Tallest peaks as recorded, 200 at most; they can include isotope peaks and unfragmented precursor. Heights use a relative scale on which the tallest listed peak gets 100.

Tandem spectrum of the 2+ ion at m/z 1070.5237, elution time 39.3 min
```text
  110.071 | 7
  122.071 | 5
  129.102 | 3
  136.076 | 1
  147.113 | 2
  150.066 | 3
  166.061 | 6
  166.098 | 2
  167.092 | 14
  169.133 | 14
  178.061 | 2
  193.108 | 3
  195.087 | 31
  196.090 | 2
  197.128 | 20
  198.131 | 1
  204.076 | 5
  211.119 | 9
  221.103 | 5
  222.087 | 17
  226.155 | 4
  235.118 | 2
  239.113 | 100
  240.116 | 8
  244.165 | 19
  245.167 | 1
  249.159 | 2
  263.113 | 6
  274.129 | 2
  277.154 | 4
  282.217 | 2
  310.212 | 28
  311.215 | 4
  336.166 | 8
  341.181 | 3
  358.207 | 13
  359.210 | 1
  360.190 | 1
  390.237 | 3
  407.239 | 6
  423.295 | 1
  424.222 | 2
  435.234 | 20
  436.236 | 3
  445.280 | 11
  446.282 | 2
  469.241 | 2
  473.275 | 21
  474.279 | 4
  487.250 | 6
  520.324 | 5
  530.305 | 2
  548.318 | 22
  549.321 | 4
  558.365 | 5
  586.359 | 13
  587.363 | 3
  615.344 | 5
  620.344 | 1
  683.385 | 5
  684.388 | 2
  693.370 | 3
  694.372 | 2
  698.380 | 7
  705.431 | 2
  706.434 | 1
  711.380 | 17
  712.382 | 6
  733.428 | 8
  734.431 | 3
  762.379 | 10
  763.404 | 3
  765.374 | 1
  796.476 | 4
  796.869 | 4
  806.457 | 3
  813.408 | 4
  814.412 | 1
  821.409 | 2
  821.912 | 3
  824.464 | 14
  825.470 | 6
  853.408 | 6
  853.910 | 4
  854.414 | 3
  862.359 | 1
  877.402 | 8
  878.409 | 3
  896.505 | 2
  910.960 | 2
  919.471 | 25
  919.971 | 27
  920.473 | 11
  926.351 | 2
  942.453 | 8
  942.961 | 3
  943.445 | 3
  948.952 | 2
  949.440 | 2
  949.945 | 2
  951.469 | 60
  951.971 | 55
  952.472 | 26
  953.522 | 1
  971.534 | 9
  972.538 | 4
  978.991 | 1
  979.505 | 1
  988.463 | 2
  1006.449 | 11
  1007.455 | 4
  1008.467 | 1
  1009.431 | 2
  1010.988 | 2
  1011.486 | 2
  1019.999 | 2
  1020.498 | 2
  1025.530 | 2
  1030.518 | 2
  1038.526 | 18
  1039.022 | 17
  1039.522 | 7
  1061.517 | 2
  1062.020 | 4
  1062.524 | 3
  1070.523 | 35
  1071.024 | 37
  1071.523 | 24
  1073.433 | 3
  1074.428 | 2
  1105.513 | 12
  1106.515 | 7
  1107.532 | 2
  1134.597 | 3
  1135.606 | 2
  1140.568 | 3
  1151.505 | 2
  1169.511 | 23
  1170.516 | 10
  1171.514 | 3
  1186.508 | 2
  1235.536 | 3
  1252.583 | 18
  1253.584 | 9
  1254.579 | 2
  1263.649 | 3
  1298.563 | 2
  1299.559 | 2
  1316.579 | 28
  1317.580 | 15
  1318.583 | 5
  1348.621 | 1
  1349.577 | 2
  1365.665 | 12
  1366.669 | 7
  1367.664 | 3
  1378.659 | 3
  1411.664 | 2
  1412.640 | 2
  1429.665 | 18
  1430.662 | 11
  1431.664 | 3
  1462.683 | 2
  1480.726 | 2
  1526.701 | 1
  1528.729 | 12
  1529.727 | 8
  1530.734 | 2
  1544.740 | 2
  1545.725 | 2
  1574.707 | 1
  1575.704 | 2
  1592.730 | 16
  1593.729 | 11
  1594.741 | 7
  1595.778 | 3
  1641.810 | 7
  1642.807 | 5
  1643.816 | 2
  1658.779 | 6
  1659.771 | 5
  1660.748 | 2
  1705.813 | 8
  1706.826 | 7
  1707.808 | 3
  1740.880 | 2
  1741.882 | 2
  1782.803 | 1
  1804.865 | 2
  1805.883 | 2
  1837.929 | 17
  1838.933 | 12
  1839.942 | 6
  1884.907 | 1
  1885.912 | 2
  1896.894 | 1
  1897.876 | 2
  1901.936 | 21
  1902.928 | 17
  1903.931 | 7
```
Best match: THPVLYLFYEDM[Oxidation]KENPK, 0.99
Modified residues: oxidation on M12; Formula: C99H146N22O29S; Calculated monoisotopic mass: 2139.0347 Da; Explained intensity: 86%; Backbone bonds with an ion: 16 of 16; Order taken from the database: none
Peak identities: 239.113 = b2, 951.469 = y15++, 951.971 = y15++ 13C, 1071.024 = precursor++ 13C, 1070.523 = precursor++, 1316.579 = y10, 310.212 = int PVL, 919.971 = y15-CH4SO++ 13C, 952.472 = y15++ 13C2, 919.471 = y15-CH4SO++, 1071.523 = precursor++ 13C2, 1169.511 = y9, 548.318 = b5, 1901.936 = y15, 473.275 = int PVLY, 197.128 = int PV, 435.234 = b4, 244.165 = y2, 1038.526 = precursor-CH4SO++, 1429.665 = y11, 1252.583 = y10-CH4SO, 1902.928 = y15 13C, 1039.022 = precursor-CH4SO++ 13C, 711.380 = b6, 1837.929 = y15-CH4SO, 1592.730 = y12, 1317.580 = y10 13C, 169.133 = int PV-CO, 824.464 = b7, 358.207 = y3, 586.359 = int PVLYL, 1528.729 = y12-CH4SO, 1105.513 = y9-CH4SO, 1838.933 = y15-CH4SO 13C, 1365.665 = y11-CH4SO, 1593.729 = y12 13C, 1430.662 = y11 13C, 920.473 = y15-CH4SO++ 13C2, 1006.449 = y8, 762.379 = y6, 1170.516 = y9 13C, 1253.584 = y10-CH4SO 13C, 211.119 = a2, 971.534 = b8, 240.116 = b2 13C, 1705.813 = y13, 877.402 = y7, 336.166 = b3, 1529.727 = y12-CH4SO 13C, 942.453 = y8-CH4SO, 733.428 = int PVLYLF, 1039.522 = precursor-CH4SO++ 13C2, 1594.741 = y12 13C2, 110.071 = imm. H, 1706.826 = y13 13C, 1903.931 = y15 13C2, 1106.515 = y9-CH4SO 13C, 698.380 = y6-CH4SO, 1641.810 = y13-CH4SO, 1366.669 = y11-CH4SO 13C, 407.239 = a4, 1839.942 = y15-CH4SO 13C2, 853.408 = y13++, 825.470 = b7 13C, 487.250 = y4, 712.382 = b6 13C, 520.324 = a5, 221.103 = b2-H2O, 1642.807 = y13-CH4SO 13C, 1318.583 = y10 13C2, 615.344 = y5, 683.385 = a6, 549.321 = b5 13C, 277.154 = int LY, 853.910 = y13++ 13C, 1007.455 = y8 13C, 474.279 = int PVLY 13C, 972.538 = b8 13C, 813.408 = y7-CH4SO, 796.869 = y12++, 1062.020 = precursor-H2O++ 13C, 226.155 = y2-H2O, 311.215 = int PVL 13C, 693.370 = b6-H2O, 1431.664 = y11 13C2, 587.363 = int PVLYL 13C, 341.181 = y3-NH3, 1171.514 = y9 13C2, 1134.597 = b9, 1378.659 = b11, 806.457 = b7-H2O, 390.237 = int LYL, 436.236 = b4 13C, 129.102 = y1-H2O, 1263.649 = b10, 878.409 = y7 13C, 854.414 = y13++ 13C2, 734.431 = int PVLYLF 13C, 1062.524 = precursor-H2O++ 13C2, 821.912 = y13-CH4SO++ 13C, 1367.664 = y11-CH4SO 13C2, 249.159 = int LY-CO, 1061.517 = precursor-H2O++, 147.113 = y1, 1135.606 = b9 13C, 1010.988 = y16-H2O++, 948.952 = b15++, 1643.816 = y13-CH4SO 13C2, 235.118 = int HP, 1804.865 = y14, 1412.640 = y11-NH3, 821.409 = y13-CH4SO++, 1299.559 = y10-NH3, 1151.505 = y9-H2O, 1741.882 = y14-CH4SO 13C, 684.388 = a6 13C, 1885.912 = y15-NH3 13C, 1411.664 = y11-H2O, 424.222 = int YLF, 1011.486 = y16-H2O++ 13C, 1530.734 = y12-CH4SO 13C2, 530.305 = b5-H2O, 694.372 = b6-H2O 13C, 988.463 = b16-H2O++, 469.241 = y4-H2O, 1298.563 = y10-H2O, 1019.999 = y16++, 1805.883 = y14 13C, 1575.704 = y12-NH3, 1740.880 = y14-CH4SO, 1020.498 = y16++ 13C, 1254.579 = y10-CH4SO 13C2, 1884.907 = y15-NH3, 1896.894 = b15, 198.131 = int PV 13C, 953.522 = b8-H2O, 136.076 = imm. Y, 814.412 = y7-CH4SO 13C, 359.210 = y3 13C, 1574.707 = y12-H2O, 245.167 = y2 13C

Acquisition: Organism of origin: Homo sapiens. Peptides were produced with trypsin as the protease. Precursor fragmentation: HCD.